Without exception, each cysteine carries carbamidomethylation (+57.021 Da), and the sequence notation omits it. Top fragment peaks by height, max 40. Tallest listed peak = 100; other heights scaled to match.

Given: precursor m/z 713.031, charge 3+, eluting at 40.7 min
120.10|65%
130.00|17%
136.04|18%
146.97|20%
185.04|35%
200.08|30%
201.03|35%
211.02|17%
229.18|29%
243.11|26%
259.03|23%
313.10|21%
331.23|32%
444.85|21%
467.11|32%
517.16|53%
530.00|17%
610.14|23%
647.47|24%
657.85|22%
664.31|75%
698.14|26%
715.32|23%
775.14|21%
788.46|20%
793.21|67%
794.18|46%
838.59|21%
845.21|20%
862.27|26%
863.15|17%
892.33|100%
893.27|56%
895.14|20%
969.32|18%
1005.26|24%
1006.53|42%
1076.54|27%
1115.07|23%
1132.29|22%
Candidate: LGEDNSVFAQALVEFGEALK
Posterior probability: 0.99
Monoisotopic mass: 2136.0739 Da | Backbone bonds with an ion: 11 of 19 | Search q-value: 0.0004 | Source protein: Endophilin-A (EndoA, Q8T390) | Location: 104-123 | Order not shown by the fragments: L1-V7, G16-E17, A18-L19
Peak assignments:
120.10|65% (Imm-F)
130.00|17% (y1-NH3)
136.04|18% (?)
146.97|20% (y1)
185.04|35% (?)
200.08|30% (?)
201.03|35% (?)
211.02|17% (?)
229.18|29% (?)
243.11|26% (y2-NH3)
259.03|23% (y5 2+)
313.10|21% (y3-H2O)
331.23|32% (y3)
444.85|21% (?)
467.11|32% (b9 2+)
517.16|53% (y5)
530.00|17% (?)
610.14|23% (?)
647.47|24% (?)
657.85|22% (?)
664.31|75% (y6)
698.14|26% (b7-NH3)
715.32|23% (b7)
775.14|21% (y7-H2O)
788.46|20% (?)
793.21|67% (y7)
794.18|46% (?)
838.59|21% (?)
845.21|20% (b8-NH3)
862.27|26% (b8)
863.15|17% (b8 M+1)
892.33|100% (y8)
893.27|56% (y8 M+1)
895.14|20% (?)
969.32|18% (?)
1005.26|24% (y9)
1006.53|42% (?)
1076.54|27% (y10)
1115.07|23% (?)
1132.29|22% (b11)

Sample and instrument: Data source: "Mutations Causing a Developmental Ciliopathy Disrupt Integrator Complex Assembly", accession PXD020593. The study covers Drosophila melanogaster and Homo sapiens. The digest was prepared with trypsin. Analysis was carried out on Orbitrap Fusion. MS2 resolution: low (0.5 m/z tolerance).